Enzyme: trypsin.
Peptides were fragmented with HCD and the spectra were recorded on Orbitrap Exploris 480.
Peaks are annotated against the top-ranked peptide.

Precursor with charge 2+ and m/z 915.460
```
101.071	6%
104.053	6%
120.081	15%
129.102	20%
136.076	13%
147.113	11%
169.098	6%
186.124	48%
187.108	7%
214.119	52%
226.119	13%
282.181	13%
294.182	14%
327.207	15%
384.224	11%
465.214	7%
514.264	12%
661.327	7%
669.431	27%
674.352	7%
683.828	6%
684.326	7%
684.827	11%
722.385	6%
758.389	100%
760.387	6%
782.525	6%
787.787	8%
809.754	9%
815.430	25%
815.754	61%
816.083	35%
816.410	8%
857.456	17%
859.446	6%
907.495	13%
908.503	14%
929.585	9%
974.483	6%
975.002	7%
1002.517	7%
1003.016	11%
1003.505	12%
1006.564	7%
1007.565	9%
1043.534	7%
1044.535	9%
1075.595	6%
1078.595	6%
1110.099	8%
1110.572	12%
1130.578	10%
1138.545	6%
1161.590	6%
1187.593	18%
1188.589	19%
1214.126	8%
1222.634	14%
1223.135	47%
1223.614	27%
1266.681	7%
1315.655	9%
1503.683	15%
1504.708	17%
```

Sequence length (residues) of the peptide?
Residues: 16.

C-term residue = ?
Lysine (K).

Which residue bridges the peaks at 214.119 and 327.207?
The gap equals 113.088 and corresponds to leucine or isoleucine (L/I), which has a residue mass of 113.084.

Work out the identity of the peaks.
147.113 y1 +K, 294.182 y2 +F, 514.264 y4 +GY, 661.327 y5 +F, 758.389 y6 +P, 857.456 y7 +V, 1043.534 y8 +W, 1130.578 y9 +S, 1187.593 y10 +G, 1315.655 y11 +Q, 214.119 b2 +NV, 327.207 b3 +I, 384.224 b4 +G, 129.102 y1-18, 186.124 a2, 465.214 internal PFGY, 101.071 imm. Q, 104.053 imm. M, 120.081 imm. F, 136.076 imm. Y, 1044.535 y8 iso1, 1188.589 y10 iso1

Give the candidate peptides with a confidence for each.
  NVIGMQGSWVPFGYFK 99%

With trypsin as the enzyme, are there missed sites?
Zero.

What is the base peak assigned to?
Peak m/z 758.389 -> y6: the last 6 residues (PFGYFK), charge 1+.